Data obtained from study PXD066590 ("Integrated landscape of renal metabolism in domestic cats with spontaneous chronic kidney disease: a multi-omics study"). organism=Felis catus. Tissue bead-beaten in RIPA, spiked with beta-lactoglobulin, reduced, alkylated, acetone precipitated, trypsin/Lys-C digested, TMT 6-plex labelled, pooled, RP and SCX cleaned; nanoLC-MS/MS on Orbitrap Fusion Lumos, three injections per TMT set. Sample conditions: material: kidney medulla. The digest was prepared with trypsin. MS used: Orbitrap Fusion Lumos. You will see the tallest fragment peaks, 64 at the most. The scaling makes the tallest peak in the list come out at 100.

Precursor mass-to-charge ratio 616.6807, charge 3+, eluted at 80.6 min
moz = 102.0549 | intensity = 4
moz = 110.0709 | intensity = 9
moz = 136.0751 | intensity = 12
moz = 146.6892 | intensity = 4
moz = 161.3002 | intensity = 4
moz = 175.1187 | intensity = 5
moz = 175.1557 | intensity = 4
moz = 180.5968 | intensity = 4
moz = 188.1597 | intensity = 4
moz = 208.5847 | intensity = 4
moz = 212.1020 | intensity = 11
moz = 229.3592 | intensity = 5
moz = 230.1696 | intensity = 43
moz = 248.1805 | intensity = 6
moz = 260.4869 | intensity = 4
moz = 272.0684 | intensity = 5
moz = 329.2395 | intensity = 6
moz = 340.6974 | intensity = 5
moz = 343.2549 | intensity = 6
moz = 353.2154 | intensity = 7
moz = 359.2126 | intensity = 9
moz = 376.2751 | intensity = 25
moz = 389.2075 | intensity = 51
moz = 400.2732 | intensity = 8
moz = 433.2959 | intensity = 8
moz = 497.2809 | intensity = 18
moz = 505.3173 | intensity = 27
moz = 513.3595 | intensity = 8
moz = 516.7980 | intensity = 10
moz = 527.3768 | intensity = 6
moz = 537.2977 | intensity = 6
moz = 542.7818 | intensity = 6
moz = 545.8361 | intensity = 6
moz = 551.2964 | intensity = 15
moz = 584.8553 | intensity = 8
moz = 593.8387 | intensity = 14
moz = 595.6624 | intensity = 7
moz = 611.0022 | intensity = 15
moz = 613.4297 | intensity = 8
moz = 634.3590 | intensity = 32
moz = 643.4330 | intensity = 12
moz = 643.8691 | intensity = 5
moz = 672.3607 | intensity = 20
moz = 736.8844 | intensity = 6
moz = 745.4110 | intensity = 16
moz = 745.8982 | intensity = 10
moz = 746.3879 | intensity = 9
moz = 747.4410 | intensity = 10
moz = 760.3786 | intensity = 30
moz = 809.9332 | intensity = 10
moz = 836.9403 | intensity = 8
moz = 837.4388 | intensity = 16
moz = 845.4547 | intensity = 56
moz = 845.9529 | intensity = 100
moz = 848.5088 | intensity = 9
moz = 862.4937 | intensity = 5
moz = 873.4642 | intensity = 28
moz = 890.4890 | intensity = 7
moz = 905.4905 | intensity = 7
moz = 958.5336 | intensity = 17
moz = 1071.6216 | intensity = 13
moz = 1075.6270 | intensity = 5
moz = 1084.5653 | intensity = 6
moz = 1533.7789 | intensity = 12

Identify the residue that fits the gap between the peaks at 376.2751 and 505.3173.
With a residue mass of 129.0426, glutamate (E) matches the gap of 129.0422.

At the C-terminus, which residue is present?
Lysine (K).

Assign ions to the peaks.
ion	m/z
y1	376.2751
y2	505.3173
y3	634.3590
y4	747.4410
y6	958.5336
y7	1071.6216
y10²⁺	745.4110
y10³⁺	497.2809
b1	359.2126
b4²⁺	389.2075
b5	890.4890
b7²⁺	551.2964
b9²⁺	672.3607
b10²⁺	736.8844
b4-NH3	760.3786
b5-NH3	873.4642
b7-NH3	1084.5653
b7-NH3²⁺	542.7818
a5	862.4937
precursor-NH3³⁺	611.0022
int PN	212.1020
imm E	102.0549
cleaved tag	230.1696

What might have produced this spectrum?
(+229.16)-EFRDLPNIEEK(+229.16) - very high